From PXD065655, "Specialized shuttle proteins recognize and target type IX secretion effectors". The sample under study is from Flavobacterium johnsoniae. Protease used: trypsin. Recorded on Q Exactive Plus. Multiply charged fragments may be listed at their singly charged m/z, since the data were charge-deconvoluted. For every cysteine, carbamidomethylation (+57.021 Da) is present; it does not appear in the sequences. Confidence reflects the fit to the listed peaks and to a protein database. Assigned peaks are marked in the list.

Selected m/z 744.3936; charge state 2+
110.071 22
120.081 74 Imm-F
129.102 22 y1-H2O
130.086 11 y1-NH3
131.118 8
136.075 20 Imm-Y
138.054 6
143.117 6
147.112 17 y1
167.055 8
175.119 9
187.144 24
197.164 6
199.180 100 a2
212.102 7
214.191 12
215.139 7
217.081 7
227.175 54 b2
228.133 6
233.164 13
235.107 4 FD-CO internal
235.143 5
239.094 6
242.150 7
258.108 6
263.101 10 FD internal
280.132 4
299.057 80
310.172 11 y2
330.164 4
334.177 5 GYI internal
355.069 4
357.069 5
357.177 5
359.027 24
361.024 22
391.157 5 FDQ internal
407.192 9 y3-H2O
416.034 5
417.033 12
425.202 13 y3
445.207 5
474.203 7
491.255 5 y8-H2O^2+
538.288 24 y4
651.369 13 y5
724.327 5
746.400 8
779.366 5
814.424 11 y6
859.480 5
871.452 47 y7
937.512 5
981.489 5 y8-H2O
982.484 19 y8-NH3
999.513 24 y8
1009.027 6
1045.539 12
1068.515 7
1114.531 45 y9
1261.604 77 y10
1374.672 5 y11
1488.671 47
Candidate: ILFDQGYILS(fo)YK, probability 0.90
Chemical formula: C72H106N14O20
Theoretical neutral mass: 1486.7708 Da
Share of listed intensity explained: 59%
Cleavages seen: 11 of 11
Taxon: Flavobacterium johnsoniae
Order not fixed by the main ion series: none